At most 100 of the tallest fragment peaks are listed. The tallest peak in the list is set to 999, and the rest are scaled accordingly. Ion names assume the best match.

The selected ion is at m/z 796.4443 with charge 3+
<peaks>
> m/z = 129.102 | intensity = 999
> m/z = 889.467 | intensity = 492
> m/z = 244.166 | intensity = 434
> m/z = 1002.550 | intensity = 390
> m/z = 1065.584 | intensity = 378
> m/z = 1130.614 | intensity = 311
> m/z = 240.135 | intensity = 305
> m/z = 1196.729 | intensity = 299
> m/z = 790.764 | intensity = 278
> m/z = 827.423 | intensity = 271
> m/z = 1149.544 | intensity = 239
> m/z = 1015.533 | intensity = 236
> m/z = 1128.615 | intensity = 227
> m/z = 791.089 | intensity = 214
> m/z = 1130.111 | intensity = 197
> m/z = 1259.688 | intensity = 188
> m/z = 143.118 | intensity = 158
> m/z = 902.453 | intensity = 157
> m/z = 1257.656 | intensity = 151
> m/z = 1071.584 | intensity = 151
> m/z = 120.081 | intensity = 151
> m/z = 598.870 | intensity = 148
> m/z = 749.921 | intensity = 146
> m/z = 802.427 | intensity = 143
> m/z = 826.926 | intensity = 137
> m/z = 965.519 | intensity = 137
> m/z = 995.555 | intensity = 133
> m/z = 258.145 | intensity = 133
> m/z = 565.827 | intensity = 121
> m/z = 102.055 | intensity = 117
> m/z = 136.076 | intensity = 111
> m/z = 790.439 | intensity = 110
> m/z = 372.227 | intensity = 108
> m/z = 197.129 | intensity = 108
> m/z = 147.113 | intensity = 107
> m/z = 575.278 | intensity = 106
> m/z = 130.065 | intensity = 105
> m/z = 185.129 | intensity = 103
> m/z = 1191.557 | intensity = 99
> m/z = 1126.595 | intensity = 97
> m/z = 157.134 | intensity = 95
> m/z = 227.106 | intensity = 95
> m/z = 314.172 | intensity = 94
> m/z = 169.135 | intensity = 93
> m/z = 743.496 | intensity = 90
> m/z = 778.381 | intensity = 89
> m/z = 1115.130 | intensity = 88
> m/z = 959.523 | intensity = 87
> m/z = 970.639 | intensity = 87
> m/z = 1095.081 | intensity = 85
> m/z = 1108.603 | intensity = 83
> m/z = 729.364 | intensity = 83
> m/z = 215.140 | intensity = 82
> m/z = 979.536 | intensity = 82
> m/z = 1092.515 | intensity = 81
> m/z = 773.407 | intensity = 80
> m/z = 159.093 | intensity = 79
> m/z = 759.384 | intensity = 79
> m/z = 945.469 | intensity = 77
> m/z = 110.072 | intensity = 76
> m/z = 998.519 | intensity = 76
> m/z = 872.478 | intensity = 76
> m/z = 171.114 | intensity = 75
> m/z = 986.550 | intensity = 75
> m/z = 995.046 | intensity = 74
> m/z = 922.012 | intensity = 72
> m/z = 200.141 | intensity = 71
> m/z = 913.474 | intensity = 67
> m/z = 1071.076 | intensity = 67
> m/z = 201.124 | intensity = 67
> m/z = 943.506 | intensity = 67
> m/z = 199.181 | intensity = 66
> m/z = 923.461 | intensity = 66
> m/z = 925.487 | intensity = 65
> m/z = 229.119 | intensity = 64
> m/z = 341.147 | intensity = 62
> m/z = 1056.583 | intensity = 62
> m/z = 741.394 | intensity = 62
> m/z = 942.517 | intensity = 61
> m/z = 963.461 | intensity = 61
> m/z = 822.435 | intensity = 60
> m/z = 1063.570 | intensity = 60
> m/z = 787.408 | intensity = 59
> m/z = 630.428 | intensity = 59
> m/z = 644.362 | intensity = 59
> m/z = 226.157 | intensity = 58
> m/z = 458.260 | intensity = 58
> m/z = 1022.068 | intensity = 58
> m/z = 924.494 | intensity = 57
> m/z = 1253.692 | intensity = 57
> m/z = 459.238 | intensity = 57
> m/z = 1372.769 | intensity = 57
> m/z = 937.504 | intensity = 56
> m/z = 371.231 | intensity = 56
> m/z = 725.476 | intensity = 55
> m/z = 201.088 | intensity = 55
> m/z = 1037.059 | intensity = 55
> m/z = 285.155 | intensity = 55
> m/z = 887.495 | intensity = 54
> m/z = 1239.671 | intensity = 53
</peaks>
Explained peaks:
147.113,y1 +K
244.166,y2 +P
372.227,y4 +GA
802.427,y8
889.467,y9 +S
1002.550,y10 +I
565.827,y11++ +K
1259.688,y12 +E
1372.769,y13 +I
872.478,y16++ +EEL
922.012,y17++ +V
965.519,y18++ +S
1022.068,y19++ +L
1065.584,y20++ +S
1130.111,y21++ +E
258.145,b2 +KE
458.260,b4 +SL
644.362,b6 +SV
773.407,b7 +E
902.453,b8 +E
1015.533,b9 +L
1128.615,b10 +I
1257.656,b11 +E
749.921,b13++ +KI
1037.059,b19++
129.102,y1-H2O
226.157,y2-H2O
1056.583,y20-H2O++
240.135,b2-H2O
314.172,b6-NH3++
998.519,b9-NH3
1239.671,b11-H2O
1063.570,b20-H2O++
790.439,precursor-H2O+++
790.764,precursor-NH3+++
143.118,internal IG-CO
171.114,internal IG
197.129,internal TI-H2O
201.124,internal SL
215.140,internal TI
229.119,internal VE
371.231,internal IEK
102.055,E immonium
1130.614,y21++ iso1
Hits:
#1 KESLSVEELIEKISSETIGAPK 0.90
Mods: none | Elemental formula: C104H179N25O38 | Theoretical neutral mass: 2386.2843 Da | Intensity explained: 58% | Bond coverage: 18 of 21 | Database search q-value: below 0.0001 | Neutral mass: 2386.311 Da | Order taken from the database: S15-I18

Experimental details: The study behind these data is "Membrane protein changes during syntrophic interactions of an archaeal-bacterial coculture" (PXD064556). Species listed for the study: Nitratidesulfovibrio vulgaris str. Hildenborough and Methanococcus maripaludis S2. Sample details: treatment: monoculture; material: whole cells; medium: CCMA medium, anaerobic, 37 °C; time: stationary phase. The proteins underwent trypsin digestion. Run on Orbitrap Exploris 480, fragmented with HCD.